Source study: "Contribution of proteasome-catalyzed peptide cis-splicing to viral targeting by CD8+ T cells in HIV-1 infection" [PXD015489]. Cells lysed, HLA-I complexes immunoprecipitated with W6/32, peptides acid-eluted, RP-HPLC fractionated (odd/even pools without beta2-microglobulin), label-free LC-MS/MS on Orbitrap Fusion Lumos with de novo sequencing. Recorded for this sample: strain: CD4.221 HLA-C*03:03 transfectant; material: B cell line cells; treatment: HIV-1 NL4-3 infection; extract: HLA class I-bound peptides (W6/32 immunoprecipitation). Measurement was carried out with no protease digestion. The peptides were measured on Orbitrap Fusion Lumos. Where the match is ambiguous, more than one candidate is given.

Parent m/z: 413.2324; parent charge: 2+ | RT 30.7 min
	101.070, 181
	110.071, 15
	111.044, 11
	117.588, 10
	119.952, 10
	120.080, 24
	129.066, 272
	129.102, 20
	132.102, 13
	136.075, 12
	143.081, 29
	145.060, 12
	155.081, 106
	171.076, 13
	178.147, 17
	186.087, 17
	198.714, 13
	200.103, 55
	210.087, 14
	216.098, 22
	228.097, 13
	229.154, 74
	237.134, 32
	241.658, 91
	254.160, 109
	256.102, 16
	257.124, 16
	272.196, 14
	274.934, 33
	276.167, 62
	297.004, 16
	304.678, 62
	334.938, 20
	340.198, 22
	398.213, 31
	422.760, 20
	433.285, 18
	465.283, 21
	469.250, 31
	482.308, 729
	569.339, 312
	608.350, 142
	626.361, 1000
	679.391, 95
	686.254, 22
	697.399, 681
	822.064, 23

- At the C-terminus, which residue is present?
  L/I = leucine or isoleucine.

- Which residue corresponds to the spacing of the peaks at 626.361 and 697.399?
  Delta = 71.038; match: alanine (A) (residue mass 71.037).

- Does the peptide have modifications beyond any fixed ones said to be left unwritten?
  The answer is no.

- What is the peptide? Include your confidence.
  1. GAAGSPRPL (high, 99%)

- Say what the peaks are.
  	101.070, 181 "a2"
	110.071, 15 "unassigned"
	111.044, 11 "unassigned"
	117.588, 10 "unassigned"
	119.952, 10 "unassigned"
	120.080, 24 "unassigned"
	129.066, 272 "b2"
	129.102, 20 "unassigned"
	132.102, 13 "y1"
	136.075, 12 "unassigned"
	143.081, 29 "int AA"
	145.060, 12 "int GS"
	155.081, 106 "unassigned"
	171.076, 13 "unassigned"
	178.147, 17 "unassigned"
	186.087, 17 "unassigned"
	198.714, 13 "unassigned"
	200.103, 55 "b3"
	210.087, 14 "unassigned"
	216.098, 22 "int AGS"
	228.097, 13 "unassigned"
	229.154, 74 "y2"
	237.134, 32 "unassigned"
	241.658, 91 "y4^2+"
	254.160, 109 "int PR"
	256.102, 16 "unassigned"
	257.124, 16 "b4"
	272.196, 14 "unassigned"
	274.934, 33 "unassigned"
	276.167, 62 "y5-18^2+"
	297.004, 16 "unassigned"
	304.678, 62 "y6-18^2+"
	334.938, 20 "unassigned"
	340.198, 22 "y7-18^2+"
	398.213, 31 "int GSPR"
	422.760, 20 "unassigned"
	433.285, 18 "unassigned"
	465.283, 21 "y4-17"
	469.250, 31 "unassigned"
	482.308, 729 "y4"
	569.339, 312 "y5"
	608.350, 142 "y6-18"
	626.361, 1000 "y6"
	679.391, 95 "y7-18"
	686.254, 22 "unassigned"
	697.399, 681 "y7"
	822.064, 23 "unassigned"

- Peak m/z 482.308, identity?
  m/z 482.308 is due to y4, that is, the last 4 residues (PRPL), charge 1+.